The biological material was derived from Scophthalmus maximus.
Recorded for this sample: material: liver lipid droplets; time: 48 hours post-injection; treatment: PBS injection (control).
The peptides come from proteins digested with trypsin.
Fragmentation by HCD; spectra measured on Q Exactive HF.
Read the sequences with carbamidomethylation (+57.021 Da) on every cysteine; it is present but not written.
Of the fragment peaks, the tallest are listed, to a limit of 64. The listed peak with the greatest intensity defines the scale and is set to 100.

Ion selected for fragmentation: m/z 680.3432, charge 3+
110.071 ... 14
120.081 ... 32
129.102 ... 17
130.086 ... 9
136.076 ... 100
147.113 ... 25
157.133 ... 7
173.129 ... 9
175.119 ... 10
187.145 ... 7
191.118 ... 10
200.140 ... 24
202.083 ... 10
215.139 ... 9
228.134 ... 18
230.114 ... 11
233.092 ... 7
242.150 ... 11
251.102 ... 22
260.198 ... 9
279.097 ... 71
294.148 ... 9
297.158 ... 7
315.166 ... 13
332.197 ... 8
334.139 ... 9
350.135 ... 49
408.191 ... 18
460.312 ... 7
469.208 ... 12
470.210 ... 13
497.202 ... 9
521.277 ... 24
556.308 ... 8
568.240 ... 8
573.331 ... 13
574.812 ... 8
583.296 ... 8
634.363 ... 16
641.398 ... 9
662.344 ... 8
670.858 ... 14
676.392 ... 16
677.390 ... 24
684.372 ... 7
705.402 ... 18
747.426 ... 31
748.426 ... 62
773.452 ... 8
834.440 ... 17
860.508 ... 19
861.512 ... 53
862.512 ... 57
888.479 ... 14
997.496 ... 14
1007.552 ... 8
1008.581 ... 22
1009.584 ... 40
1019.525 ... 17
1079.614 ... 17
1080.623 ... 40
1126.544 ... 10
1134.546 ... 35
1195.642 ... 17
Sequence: NSIQLQTQEYEALLNM[Oxidation]K (0.99)
Calculated monoisotopic mass: 2038.0041 Da; Intensity explained: 27%; Backbone bonds with an ion: 13 of 16; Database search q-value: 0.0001; Measured neutral mass: 2038.008 Da
Fragment ions: [(129.102, "y1-H2O"), (130.086, "y1-NH3"), (136.076, "imm(Y)"), (147.113, "y1"), (202.083, "b2"), (294.148, "y2"), (297.158, "b3-H2O"), (315.166, "b3"), (408.191, "y3"), (521.277, "y4"), (556.308, "b5"), (634.363, "y5"), (641.398, "y6-CH4SO"), (684.372, "b6"), (705.402, "y6"), (834.440, "y7"), (997.496, "y8"), (1126.544, "y9")]
Probable co-eluting peptide: YDAFLASESLIK (2+), giving y2 260.198, b2 279.097, b3 350.135, y4 460.312, b4 497.202, y6 676.392, y7 747.426, y8 860.508